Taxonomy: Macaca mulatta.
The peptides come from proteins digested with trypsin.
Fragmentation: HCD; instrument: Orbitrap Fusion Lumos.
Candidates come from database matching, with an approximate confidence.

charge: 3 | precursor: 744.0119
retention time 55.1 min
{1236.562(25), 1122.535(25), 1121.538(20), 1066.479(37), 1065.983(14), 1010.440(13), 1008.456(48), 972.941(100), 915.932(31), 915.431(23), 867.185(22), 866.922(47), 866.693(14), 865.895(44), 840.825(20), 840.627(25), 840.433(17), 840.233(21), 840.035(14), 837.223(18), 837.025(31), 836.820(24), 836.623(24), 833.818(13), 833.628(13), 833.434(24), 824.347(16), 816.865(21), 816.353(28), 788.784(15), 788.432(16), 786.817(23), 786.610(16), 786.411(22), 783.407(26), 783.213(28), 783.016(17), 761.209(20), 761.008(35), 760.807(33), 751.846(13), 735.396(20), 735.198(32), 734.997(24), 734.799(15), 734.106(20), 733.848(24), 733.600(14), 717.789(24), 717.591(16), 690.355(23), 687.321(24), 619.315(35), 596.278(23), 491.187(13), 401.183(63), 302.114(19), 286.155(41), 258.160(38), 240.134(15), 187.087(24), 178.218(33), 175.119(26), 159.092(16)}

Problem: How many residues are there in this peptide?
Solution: Its length is 20 residues.

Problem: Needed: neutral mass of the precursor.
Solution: Neutral mass = 3 × (m/z − 1.00728) = 2229.014 Da.

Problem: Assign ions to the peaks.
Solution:
y1 +R: 175.119
y6: 619.315
y7 +A: 690.355
y10 +GC[+57.0215]T: 1008.456
y11 +I: 1121.538
y12 +D: 1236.562
y13++ +H: 687.321
y14++ +E: 751.846
y15++ +E: 816.353
y16++ +V: 865.895
y17++ +V: 915.431
y18++ +D: 972.941
y19++ +W: 1065.983
b2 +VW: 286.155
b3 +D: 401.183
a2: 258.160
immonium W: 159.092
y17++ 13C: 915.932
y11 13C: 1122.535

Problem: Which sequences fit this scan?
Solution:
1) VWDVVEEHDIGC[+57.0215]TAGSGKDR (near certain)

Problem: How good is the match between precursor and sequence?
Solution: Calculated m/z 744.0113 implies an error of +0.8 ppm.